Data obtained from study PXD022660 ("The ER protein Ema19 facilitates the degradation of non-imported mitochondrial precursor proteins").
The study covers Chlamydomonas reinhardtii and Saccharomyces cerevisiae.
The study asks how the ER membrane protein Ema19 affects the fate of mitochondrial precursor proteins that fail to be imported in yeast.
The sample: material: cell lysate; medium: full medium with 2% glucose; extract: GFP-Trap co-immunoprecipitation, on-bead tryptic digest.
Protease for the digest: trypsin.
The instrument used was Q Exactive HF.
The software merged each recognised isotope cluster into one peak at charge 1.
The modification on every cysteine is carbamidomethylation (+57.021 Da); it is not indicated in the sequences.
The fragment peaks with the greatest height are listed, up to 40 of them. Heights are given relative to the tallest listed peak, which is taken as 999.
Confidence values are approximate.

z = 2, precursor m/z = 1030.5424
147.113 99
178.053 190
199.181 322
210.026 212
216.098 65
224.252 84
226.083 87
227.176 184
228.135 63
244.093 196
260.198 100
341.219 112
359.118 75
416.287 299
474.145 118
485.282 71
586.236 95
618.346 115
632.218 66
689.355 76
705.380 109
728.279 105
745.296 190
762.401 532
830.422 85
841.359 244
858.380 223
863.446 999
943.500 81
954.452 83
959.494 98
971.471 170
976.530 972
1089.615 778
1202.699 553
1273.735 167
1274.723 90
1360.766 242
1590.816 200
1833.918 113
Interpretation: LINEDDSALLLTGSSDGVIK
Conf.: confident, 99%
Modifications: none | Molecular formula: C88H150N22O34 | Calculated monoisotopic mass: 2059.0685 Da | Mass error: +0.9 ppm | Source protein: Target of rapamycin complex 1 subunit KOG1 (KOG1, P38873) | Organism: Saccharomyces cerevisiae
Fragment ions:
147.113 y1
260.198 y2
416.287 y4
618.346 y6
705.380 y7
762.401 y8
863.446 y9
976.530 y10
1089.615 y11
1202.699 y12
1273.735 y13
1360.766 y14
1590.816 y16
1833.918 y18
227.176 b2
341.219 b3
858.380 b8
971.471 b9
959.494 y10-NH3
841.359 b8-NH3
954.452 b9-NH3
199.181 a2
216.098 int NE-CO
226.083 int NE-H2O
228.135 int IN
244.093 int NE
359.118 int NED
474.145 int NEDD